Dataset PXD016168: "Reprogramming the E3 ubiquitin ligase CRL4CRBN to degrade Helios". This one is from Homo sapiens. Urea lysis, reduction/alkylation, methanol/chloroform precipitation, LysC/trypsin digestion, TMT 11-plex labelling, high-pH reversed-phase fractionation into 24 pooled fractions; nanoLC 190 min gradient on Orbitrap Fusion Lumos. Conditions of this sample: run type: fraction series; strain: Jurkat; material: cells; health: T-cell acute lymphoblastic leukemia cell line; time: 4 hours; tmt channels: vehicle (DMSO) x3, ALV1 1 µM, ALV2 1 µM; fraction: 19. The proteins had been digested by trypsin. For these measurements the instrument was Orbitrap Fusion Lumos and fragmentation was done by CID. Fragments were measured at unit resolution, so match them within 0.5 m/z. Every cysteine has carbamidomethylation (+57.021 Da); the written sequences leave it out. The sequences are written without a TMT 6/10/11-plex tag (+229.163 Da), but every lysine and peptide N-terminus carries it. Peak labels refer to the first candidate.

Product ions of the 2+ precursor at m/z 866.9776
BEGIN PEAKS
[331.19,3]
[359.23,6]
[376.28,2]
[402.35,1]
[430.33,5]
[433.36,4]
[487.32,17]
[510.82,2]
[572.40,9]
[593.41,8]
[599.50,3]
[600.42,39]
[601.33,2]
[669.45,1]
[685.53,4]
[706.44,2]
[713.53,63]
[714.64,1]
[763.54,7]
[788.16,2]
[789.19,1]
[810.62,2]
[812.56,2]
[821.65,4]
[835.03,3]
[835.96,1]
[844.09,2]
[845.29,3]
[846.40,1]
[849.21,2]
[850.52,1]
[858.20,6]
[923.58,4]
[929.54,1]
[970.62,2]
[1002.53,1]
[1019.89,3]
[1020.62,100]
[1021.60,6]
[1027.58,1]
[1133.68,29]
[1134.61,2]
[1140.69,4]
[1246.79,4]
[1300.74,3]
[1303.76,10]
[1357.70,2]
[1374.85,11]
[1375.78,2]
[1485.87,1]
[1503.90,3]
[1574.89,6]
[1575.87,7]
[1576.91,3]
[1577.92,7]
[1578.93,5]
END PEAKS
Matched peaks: y(2)+ +GK at 433.36; y(3)+ +C at 593.41; y(4)+ +L at 706.44; y(5)+ +G at 763.54; y(6)+ +C at 923.58; y(7)+ +P at 1020.62; y(7)++ at 510.82; y(8)+ +L at 1133.68; y(9)+ +I at 1246.79; y(10)+ +G at 1303.76; y(11)+ +A at 1374.85; b(2)+ +EA at 430.33; b(3)+ +G at 487.32; b(4)+ +I at 600.42; b(5)+ +L at 713.53; b(7)+ +PC at 970.62; b(8)+ +G at 1027.58; b(9)+ +L at 1140.69; b(10)+ +C at 1300.74; a(1)+ at 331.19; a(2)+ at 402.35; a(4)+ at 572.40; a(5)+ at 685.53; parent-H2O++ at 858.20; b(4)+ M+1 at 601.33; b(5)+ M+1 at 714.64; y(7)+ M+1 at 1021.60; y(8)+ M+1 at 1134.61; y(11)+ M+1 at 1375.78
Best hit: EAGILPCGLCGK [very high]
Molecular formula: C69[13C]8H131N17[15N]2O21S2
Calculated mass: 1731.9417 Da
Precursor mass error: -0.6 ppm
Cleavages seen: 10 of 11
Observed mass: 1731.941 Da
Residues the ladder does not order: G11-K12